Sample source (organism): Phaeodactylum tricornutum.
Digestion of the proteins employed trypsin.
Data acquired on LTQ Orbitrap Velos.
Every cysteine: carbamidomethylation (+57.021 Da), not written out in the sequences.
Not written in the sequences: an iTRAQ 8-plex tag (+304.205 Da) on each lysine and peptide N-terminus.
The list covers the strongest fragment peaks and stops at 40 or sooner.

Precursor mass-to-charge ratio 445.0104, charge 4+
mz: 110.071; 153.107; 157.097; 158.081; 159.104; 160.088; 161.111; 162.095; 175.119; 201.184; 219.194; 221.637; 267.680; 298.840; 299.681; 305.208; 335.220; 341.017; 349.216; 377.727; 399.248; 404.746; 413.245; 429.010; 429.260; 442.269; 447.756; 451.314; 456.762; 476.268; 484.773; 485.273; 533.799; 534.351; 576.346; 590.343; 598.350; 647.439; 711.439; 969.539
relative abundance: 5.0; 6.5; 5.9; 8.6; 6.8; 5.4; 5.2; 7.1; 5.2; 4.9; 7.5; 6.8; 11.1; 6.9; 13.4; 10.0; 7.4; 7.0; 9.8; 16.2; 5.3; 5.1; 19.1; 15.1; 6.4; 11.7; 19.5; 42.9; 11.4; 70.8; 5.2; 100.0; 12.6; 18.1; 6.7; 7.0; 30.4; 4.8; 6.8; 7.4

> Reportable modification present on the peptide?
Yes: oxidation on M11.

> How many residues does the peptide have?
Its length is 12 residues.

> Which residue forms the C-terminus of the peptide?
Lysine [K].

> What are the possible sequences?
#1 HVGVGASGPLM[Oxidation]K (almost certain, 99%)

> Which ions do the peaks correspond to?
imm H	110.071
internal VG	157.097
b(1) 2+	221.637
b(3) 2+	299.681
tag ion	305.208
b(4) 2+	349.216
b(5) 2+	377.727
y(4) 2+	404.746
b(6) 2+	413.245
p-CH4SO 4+	429.010
p-CH4SO 4+ M+1	429.260
b(1)	442.269
b(7)-H2O 2+	447.756
y(1)	451.314
b(7) 2+	456.762
b(8)-H2O 2+	476.268
b(8) 2+	485.273
b(9) 2+	533.799
y(2)-CH4SO	534.351
b(10) 2+	590.343
b(3)	598.350
y(3)-CH4SO	647.439
y(3)	711.439
b(8)	969.539

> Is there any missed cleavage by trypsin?
None.